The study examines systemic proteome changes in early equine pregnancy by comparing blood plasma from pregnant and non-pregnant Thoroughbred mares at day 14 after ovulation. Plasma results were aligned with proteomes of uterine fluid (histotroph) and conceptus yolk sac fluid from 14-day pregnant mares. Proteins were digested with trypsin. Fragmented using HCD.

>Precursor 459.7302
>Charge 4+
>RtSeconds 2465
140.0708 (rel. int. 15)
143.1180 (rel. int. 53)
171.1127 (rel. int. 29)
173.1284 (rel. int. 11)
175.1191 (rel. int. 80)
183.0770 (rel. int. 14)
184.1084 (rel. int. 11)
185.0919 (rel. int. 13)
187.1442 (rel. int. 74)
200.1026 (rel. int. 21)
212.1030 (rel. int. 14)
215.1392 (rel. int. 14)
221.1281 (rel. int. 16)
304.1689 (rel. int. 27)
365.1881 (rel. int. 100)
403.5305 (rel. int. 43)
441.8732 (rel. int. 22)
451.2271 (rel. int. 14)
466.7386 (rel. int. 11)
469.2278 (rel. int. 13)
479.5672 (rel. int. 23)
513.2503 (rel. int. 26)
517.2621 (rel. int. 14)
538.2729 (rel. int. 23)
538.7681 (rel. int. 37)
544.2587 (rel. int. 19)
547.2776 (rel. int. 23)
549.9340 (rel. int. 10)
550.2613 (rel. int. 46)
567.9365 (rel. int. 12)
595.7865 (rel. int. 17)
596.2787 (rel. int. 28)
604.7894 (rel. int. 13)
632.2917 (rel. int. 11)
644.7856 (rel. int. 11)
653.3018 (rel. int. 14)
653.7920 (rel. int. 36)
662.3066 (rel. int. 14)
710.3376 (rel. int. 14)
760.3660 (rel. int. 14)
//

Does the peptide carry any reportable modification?
The answer is no.

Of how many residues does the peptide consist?
It has 16 residues.

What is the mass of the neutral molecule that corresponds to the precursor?
Evaluating 4 × (m/z − 1.00728) gives 1834.892 Da.

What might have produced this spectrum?
  VAQTLDDGSARDRFER - almost certain, 99%

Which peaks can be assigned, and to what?
143.12: a2
171.11: b2
175.12: y1
187.14: internal-TL-CO
200.10: internal-AQ
215.14: internal-TL
304.17: y4++
365.19: y9+++
403.53: y10+++
441.87: y11+++
451.23: y3
466.74: y7-NH3++
479.57: y12+++
513.25: y13+++
538.27: y9-H2O++
538.77: y9-NH3++
547.28: y9++
595.79: y10-H2O++
596.28: y10-NH3++
604.79: y10++
653.30: y11-H2O++
653.79: y11-NH3++
662.31: y11++
710.34: y12-NH3++
760.37: y13-H2O++

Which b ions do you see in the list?
b2.